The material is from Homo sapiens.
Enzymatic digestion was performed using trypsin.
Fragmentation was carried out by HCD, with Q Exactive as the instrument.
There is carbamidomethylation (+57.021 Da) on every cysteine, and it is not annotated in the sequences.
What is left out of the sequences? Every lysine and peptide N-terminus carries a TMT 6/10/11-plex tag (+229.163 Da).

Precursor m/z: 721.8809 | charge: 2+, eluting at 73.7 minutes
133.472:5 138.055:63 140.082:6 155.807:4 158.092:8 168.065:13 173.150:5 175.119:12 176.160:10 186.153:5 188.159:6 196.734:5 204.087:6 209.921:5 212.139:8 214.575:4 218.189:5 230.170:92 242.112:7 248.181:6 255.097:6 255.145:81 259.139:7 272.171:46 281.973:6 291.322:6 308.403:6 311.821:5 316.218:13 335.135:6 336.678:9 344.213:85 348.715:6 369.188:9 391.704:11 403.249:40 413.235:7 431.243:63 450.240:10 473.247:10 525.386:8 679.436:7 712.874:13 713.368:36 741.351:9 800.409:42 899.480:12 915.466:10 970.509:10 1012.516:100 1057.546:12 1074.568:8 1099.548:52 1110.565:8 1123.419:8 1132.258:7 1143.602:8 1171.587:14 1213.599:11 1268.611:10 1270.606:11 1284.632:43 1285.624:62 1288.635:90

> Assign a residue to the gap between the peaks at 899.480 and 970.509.
The separation is 71.029, consistent with alanine (A) at residue mass 71.037.

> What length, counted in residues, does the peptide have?
The peptide has 12 residues.

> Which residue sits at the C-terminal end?
Arginine, i.e. R.

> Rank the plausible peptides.
NSPGSQVASNPR, probability 99%

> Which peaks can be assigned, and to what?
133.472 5 unknown
138.055 63 unknown
140.082 6 unknown
155.807 4 unknown
158.092 8 y_1-NH3+
168.065 13 unknown
173.150 5 unknown
175.119 12 y_1+
176.160 10 unknown
186.153 5 unknown
188.159 6 unknown
196.734 5 unknown
204.087 6 unknown
209.921 5 unknown
212.139 8 unknown
214.575 4 unknown
218.189 5 unknown
230.170 92 whole tag
242.112 7 int(SPG)
248.181 6 unknown
255.097 6 unknown
255.145 81 y_2-NH3+
259.139 7 unknown
272.171 46 y_2+
281.973 6 unknown
291.322 6 unknown
308.403 6 unknown
311.821 5 unknown
316.218 13 a_1+
335.135 6 unknown
336.678 9 unknown
344.213 85 b_1+
348.715 6 unknown
369.188 9 y_3-NH3+
391.704 11 unknown
403.249 40 a_2+
413.235 7 b_2-H2O+
431.243 63 b_2+
450.240 10 unknown
473.247 10 y_4+
525.386 8 unknown
679.436 7 unknown
712.874 13 precursor-H2O++
713.368 36 precursor-NH3++
741.351 9 unknown
800.409 42 b_6+
899.480 12 b_7+
915.466 10 y_9+
970.509 10 b_8+
1012.516 100 y_10+
1057.546 12 b_9+
1074.568 8 unknown
1099.548 52 y_11+
1110.565 8 unknown
1123.419 8 unknown
1132.258 7 unknown
1143.602 8 a_10+
1171.587 14 b_10+
1213.599 11 unknown
1268.611 10 unknown
1270.606 11 unknown
1284.632 43 unknown
1285.624 62 unknown
1288.635 90 unknown

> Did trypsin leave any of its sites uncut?
Count: 0.

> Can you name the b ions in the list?
b1, b2, b6, b7, b8, b9 and b10.

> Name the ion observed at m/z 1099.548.
The peak at m/z 1099.548 belongs to y_11+, i.e. the last 11 residues (SPGSQVASNPR), charge 1+.

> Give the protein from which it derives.
5'-3' exoribonuclease 2 (XRN2, Q9H0D6), residues 447 to 458.